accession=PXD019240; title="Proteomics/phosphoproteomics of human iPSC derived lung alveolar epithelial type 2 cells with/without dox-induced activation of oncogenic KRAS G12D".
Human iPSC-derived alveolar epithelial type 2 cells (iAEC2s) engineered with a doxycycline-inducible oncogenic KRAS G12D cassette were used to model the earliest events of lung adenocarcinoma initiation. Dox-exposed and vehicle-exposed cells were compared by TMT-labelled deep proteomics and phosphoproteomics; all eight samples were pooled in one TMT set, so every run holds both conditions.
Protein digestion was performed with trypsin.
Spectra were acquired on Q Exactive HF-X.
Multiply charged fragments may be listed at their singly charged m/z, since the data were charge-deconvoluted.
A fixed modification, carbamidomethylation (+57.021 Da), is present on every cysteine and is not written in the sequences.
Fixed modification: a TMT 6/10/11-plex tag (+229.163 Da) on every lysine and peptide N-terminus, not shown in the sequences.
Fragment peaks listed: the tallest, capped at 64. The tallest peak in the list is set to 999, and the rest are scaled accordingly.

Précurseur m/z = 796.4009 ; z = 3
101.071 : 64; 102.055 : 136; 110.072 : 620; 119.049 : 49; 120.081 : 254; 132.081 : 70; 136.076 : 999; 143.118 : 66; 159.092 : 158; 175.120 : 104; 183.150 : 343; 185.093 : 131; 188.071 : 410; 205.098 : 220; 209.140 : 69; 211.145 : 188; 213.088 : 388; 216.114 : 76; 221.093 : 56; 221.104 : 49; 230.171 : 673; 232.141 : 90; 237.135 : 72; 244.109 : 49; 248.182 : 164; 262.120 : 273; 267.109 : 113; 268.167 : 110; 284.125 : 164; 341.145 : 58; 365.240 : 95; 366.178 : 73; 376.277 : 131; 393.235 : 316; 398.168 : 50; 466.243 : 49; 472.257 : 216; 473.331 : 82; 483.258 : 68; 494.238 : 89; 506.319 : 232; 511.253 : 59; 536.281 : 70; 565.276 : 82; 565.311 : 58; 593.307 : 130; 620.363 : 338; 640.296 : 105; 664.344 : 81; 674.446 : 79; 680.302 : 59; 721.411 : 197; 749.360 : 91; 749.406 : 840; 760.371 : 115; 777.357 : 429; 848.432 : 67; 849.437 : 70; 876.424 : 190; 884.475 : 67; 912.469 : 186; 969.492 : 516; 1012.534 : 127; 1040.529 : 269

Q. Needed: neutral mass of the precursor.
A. Applying (m/z − 1.00728) × 3 yields 2386.181 Da.

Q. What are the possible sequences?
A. YLNEYGAPDAGGLEHVPLGW
Probability correct: 0.99

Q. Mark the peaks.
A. imm. Y 136.076, b4 749.406, intact tag 230.171, imm. H 110.072, b6 969.492, internal-PD 213.088, internal-PL-CO 183.150, b3 620.363, b1 393.235, y2 262.120, b7 1040.529, b2 506.319, y1 205.098, y4 472.257, a4 721.411, internal-PL 211.145, b5 912.469, internal-APD 284.125, imm. W 159.092, imm. E 102.055, internal-PD-CO 185.093, a7 1012.534, internal-EH 267.109, internal-PLG 268.167, a1 365.240, internal-EHV 366.178, internal-HV 237.135, internal-HV-CO 209.140, a5 884.475, internal-PDAGGL 511.253, internal-GAPD 341.145, internal-YG 221.093, internal-PDAGG 398.168, y2-H2O 244.109

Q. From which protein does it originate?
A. N-acetylglucosamine-6-sulfatase (GNS, P15586), residues 150 to 169.